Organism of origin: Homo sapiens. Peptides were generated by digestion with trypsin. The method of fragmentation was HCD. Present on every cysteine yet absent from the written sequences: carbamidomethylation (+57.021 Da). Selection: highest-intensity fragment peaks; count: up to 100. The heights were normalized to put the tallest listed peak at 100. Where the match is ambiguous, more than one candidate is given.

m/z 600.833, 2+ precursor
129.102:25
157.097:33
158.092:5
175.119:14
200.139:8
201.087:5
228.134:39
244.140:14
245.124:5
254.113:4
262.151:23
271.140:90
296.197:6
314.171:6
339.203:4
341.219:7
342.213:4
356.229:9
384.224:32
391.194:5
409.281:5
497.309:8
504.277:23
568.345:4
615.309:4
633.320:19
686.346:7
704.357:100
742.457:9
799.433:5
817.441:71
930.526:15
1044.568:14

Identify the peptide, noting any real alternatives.
1. [Carbamyl]-LNLIAELESR, 99%

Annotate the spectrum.
y1 175.119; y2 262.151; y3 391.194; y4 504.277; y5 633.320; y6 704.357; y7 817.441; y8 930.526; y9 1044.568; b1 157.097; b2 271.140; b3 384.224; b4 497.309; b5 568.345; y1-NH3 158.092; y2-H2O 244.140; y2-NH3 245.124; y5-H2O 615.309; y6-H2O 686.346; y7-H2O 799.433; b2-NH3 254.113; a1 129.102; a3 356.229; internal NL-CO 200.139; internal AE 201.087; internal NL 228.134; internal IAE 314.171; internal NLI 341.219

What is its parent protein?
Surfeit locus protein 1 (SURF1, Q15526), residues 88 to 97.